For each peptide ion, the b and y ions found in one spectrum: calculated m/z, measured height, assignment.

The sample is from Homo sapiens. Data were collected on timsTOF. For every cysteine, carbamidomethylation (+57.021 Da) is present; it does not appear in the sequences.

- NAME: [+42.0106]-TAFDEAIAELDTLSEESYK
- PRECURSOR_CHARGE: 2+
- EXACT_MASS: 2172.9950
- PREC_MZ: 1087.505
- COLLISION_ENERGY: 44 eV
MZ           intensity    label
======================================
310.1761     0.233        y2
362.1711     1.000        b3
397.2082     0.603        y3
477.1980     0.336        b4
526.2507     0.541        y4
606.2406     0.253        b5
655.2933     0.521        y5
677.2777     0.753        b6
742.3254     0.644        y6
790.3618     0.370        b7
855.4094     0.301        y7
861.3989     0.226        b8
956.4571     0.356        y8
990.4415     0.212        b9
1071.4840    0.486        y9
1103.5255    0.500        b10
1184.5681    0.260        y10
1218.5525    0.315        b11
1313.6107    0.253        y11
1319.6001    0.726        b12
1384.6478    0.301        y12
1432.6842    0.425        b13
1497.7319    0.315        y13

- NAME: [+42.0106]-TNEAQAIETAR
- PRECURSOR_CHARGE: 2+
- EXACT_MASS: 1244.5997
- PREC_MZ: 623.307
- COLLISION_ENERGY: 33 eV
MZ           intensity    label
======================================
246.1561     0.528        y2
258.1085     0.500        b2
347.2037     0.848        y3
387.1510     0.820        b3
458.1881     0.579        b4
476.2463     0.719        y4
589.3304     0.904        y5
657.2839     0.551        b6
660.3675     1.000        y6
788.4261     0.242        y7
859.4632     0.376        y8
899.4105     0.489        b8
988.5058     0.624        y9
1102.5487    0.315        y10

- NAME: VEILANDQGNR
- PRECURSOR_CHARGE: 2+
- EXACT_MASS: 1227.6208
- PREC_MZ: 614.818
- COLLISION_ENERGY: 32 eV
MZ           intensity    label
======================================
229.1183     0.225        b2
289.1619     0.008        y2
342.2024     0.244        b3
346.1833     0.046        y3
455.2864     0.048        b4
474.2419     0.138        y4
526.3235     0.015        b5
589.2689     0.106        y5
640.3665     0.005        b6
703.3118     0.375        y6
755.3934     0.003        b7
774.3489     1.000        y7
883.4520     0.007        b8
887.4330     0.659        y8
940.4734     0.004        b9
1000.5170    0.268        y9
1054.5164    0.003        b10
1129.5596    0.045        y10

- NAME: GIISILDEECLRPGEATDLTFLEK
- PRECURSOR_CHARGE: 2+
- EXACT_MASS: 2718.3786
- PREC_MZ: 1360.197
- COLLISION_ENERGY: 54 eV
MZ           intensity    label
======================================
284.1969     1.000        b3
637.3555     0.495        y5
750.4396     0.404        y6
966.5142     0.504        y8
1399.7250    0.550        b12

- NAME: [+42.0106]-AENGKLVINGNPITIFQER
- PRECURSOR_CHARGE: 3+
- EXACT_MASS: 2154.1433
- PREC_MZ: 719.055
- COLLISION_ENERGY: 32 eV
MZ           intensity    label
======================================
304.1616     0.145        y2
432.2201     0.135        y3
491.2718     0.186        b9 2+
502.2822     1.000        y8 2+
559.3036     0.160        y9 2+
576.8040     0.427        b11 2+
579.2885     0.129        y4
625.3304     0.130        b12 2+
681.8724     0.110        b13 2+
692.3726     0.224        y5
701.3779     0.145        y12 2+
732.3963     0.129        b14 2+
754.4094     0.118        b7
793.4203     0.504        y6
867.4935     0.050        b8
906.5043     0.265        y7
981.5364     0.054        b9
1003.5571    0.197        y8
1021.5551    0.117        y18 2+
1038.5579    0.109        b10
1117.6000    0.085        y9
1152.6007    0.188        b11
1174.6215    0.154        y10
1362.7375    0.080        b13

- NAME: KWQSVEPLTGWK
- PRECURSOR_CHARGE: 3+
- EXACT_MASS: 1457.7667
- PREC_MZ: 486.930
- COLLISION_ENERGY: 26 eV
MZ           intensity    label
======================================
315.1739     0.543        b5 2+
333.1921     0.762        y2
351.2027     0.927        y6 2+
390.2136     0.550        y3
443.2401     0.675        b3
465.2582     0.245        y8 2+
491.2613     0.583        y4
530.2722     0.583        b4
572.8035     0.662        y10 2+
604.3453     0.364        y5
629.3406     0.470        b5
701.3981     1.000        y6
758.3832     0.675        b6
830.4407     0.344        y7
855.4359     0.715        b7